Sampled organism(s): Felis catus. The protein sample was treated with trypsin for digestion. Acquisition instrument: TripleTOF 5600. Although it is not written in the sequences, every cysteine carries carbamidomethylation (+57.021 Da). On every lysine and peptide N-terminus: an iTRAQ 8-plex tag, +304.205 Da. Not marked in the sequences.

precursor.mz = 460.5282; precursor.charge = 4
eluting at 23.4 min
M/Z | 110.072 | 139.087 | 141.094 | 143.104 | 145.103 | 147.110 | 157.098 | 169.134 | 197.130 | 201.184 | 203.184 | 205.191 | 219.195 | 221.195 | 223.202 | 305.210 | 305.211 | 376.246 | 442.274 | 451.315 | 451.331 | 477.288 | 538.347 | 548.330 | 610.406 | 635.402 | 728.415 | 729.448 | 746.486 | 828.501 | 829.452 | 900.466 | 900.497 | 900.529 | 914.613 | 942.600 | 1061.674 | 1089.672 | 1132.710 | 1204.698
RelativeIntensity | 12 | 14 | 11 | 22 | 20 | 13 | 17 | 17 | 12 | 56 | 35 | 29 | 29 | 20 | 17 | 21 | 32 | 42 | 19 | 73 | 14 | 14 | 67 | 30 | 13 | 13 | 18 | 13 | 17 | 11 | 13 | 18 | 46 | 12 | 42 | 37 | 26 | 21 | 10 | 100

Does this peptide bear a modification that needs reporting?
Modifications to report: none.

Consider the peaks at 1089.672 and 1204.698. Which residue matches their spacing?
The residue matching the gap of 115.026 is aspartate (D), residue mass 115.027.

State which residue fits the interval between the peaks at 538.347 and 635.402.
The residue matching the gap of 97.055 is proline (P), residue mass 97.053.

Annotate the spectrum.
[(451.32, "y1"), (538.35, "y2"), (635.40, "y3"), (376.25, "b1"), (477.29, "b2"), (746.49, "b4"), (942.60, "b6"), (1089.67, "b7"), (1204.70, "b8"), (729.45, "b4-17"), (1061.67, "a7"), (305.21, "intact tag")]

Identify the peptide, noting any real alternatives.
ATIRPVFDPSK
Probability: 99%

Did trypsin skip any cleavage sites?
None present.

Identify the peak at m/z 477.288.
The ion b2 gives the peak at m/z 477.288; it corresponds to the first 2 residues (AT), charge 1+.

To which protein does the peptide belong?
Calponin-homology (CH) domain-containing protein (FLNC, A0ABI7X0H7), residues 1169 to 1179.